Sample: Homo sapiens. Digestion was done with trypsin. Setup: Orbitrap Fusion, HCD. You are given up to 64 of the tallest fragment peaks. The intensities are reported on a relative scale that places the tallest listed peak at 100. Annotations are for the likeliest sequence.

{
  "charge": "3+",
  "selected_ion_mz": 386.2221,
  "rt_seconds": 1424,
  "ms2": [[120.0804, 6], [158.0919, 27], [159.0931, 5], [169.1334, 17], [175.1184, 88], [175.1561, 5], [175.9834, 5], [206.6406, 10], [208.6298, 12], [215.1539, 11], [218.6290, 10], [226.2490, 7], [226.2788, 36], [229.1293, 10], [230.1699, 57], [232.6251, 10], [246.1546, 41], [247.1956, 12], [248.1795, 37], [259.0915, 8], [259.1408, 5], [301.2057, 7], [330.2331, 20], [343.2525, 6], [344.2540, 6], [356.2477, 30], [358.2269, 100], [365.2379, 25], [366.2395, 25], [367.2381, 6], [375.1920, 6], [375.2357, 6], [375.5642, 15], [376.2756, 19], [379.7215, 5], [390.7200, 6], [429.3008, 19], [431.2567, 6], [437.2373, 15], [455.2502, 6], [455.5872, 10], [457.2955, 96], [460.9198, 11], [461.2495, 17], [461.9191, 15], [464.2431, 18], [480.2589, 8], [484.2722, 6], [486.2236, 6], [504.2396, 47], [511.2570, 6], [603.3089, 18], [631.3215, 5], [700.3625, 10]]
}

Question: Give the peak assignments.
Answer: {"175.1184": "y1 +R", "246.1546": "y2 +A", "375.1920": "y3 +E", "504.2396": "y4 +E", "603.3089": "y5 +V", "700.3625": "y6 +P", "358.2269": "b1 +(tmt)-Q", "457.2955": "b2 +V", "158.0919": "y1-NH3", "229.1293": "y2-NH3", "486.2236": "y4-H2O", "330.2331": "a1", "429.3008": "a2", "259.0915": "EE internal", "230.1699": "cleaved tag", "159.0931": "y1-NH3 iso1"}

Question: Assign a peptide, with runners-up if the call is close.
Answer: (tmt)-QVPVEEAR
Conf.: firm

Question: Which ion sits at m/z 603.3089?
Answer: Assignment for m/z 603.3089: y5, i.e. the last 5 residues (VEEAR), charge 1+.

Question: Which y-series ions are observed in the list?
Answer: y1, y2, y3, y4, y5 and y6.

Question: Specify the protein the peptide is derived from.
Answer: Ras-related protein Ral-B (RALB, P11234), residues 137 to 144.

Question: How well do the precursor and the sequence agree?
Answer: Error -0.5 ppm vs. calculated m/z 386.2223.